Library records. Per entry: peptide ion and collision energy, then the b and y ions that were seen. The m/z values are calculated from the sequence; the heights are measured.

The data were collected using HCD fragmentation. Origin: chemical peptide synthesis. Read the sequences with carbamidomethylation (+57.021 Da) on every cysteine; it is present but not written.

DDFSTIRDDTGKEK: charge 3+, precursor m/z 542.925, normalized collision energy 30
147.113: 137 y1
231.061: 228 b2
276.155: 47 y2
378.130: 48 b3
465.162: 20 b4
474.741: 60 y8^2+
531.283: 123 y9^2+
562.320: 89 y5
581.807: 362 y10^2+
625.323: 999 y11^2+
698.857: 763 y12^2+
756.370: 100 y13^2+
835.394: 34 b7

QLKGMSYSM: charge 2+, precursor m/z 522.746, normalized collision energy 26
150.058: 976 y1
237.090: 999 y2
242.150: 44 b2
400.154: 58 y3
404.705: 48 b7^2+
448.221: 161 b8^2+
558.307: 45 b5
645.339: 49 b6
803.343: 147 y7
808.402: 313 b7
895.434: 235 b8

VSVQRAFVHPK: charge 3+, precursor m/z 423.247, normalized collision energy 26
147.113: 19 y1
187.108: 77 b2
191.116: 2 y3^2+
244.166: 152 y2
285.672: 5 b5^2+
286.176: 2 b3
381.224: 12 y3
427.753: 12 y7^2+
480.293: 6 y4
491.783: 100 y8^2+
512.788: 8 b9^2+
541.317: 381 y9^2+
570.336: 12 b5
584.833: 999 y10^2+
627.361: 6 y5
698.398: 4 y6
788.441: 9 b7
887.510: 7 b8

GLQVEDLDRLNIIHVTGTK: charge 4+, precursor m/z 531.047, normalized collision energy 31
147.113: 183 y1
171.113: 527 b2
248.160: 38 y2
299.171: 281 b3
305.182: 64 y3
321.682: 256 y6^2+
378.224: 126 y7^2+
406.230: 203 y4
417.923: 31 y11^3+
434.766: 36 y8^2+
456.265: 77 y12^3+
493.960: 207 y13^3+
505.298: 229 y5
532.302: 280 y14^3+
570.306: 59 b10^2+
575.316: 681 y15^3+
608.339: 999 y16^3+
626.380: 81 y11^2+
642.357: 592 y6
651.025: 149 y17^3+
683.894: 131 y12^2+
740.436: 230 y13^2+
755.441: 158 y7
797.949: 550 y14^2+
862.471: 742 y15^2+
912.005: 78 y16^2+

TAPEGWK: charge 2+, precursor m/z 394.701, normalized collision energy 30
147.113: 170 y1
173.092: 318 b2
308.658: 999 y5^2+
333.192: 69 y2
344.177: 8 y6^2+
390.214: 310 y3
519.256: 279 y4
616.309: 669 y5
687.346: 29 y6

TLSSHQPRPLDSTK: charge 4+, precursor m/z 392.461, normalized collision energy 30
147.113: 601 y1
215.139: 192 b2
335.193: 318 y3
393.547: 455 y10^3+
422.558: 141 y11^3+
450.219: 66 y4
451.569: 519 y12^3+
457.259: 508 y8^2+
489.263: 67 y13^3+
502.767: 999 b9^2+
521.288: 284 y9^2+
589.817: 266 y10^2+
633.333: 152 y11^2+
660.356: 156 y6
676.849: 217 y12^2+
913.510: 265 y8